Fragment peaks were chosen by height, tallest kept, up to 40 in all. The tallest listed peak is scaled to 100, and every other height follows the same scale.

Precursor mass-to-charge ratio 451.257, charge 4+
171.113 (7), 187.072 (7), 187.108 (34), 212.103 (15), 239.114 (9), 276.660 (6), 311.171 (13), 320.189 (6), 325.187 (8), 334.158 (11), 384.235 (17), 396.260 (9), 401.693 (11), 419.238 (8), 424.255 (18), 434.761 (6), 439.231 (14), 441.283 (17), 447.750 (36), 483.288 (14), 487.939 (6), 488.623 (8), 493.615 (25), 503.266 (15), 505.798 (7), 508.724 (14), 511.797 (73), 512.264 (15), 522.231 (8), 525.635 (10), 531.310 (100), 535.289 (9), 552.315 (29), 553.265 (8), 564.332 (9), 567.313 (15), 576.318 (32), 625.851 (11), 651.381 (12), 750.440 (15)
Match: LPNVQVEGPTPNRPRK
Probability correct: 99%
Monoisotopic mass: 1800.9959 Da | Explained intensity: 43% | Backbone bonds with an ion: 8 of 15 | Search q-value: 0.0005 | Protein match: Cytokine receptor common subunit beta (Csf2rb, P26955) | Residues whose order the peaks leave open: L1-N3, P11-K16
What each peak is: 511.797 y9 2+; 576.318 y10 2+; 552.315 b5; 424.255 b4; 384.235 y6 2+; 750.440 y6-NH3; 567.313 y10-H2O 2+; 439.231 int PNVQ; 483.288 y8 2+; 311.171 int PNV; 651.381 b6; 625.851 y11 2+; 535.289 b5-NH3; 396.260 a4; 325.187 b3; 434.761 y7 2+

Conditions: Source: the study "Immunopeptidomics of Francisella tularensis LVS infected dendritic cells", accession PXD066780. Digestion protocol: none (no protease). The mass spectrometer was Q Exactive.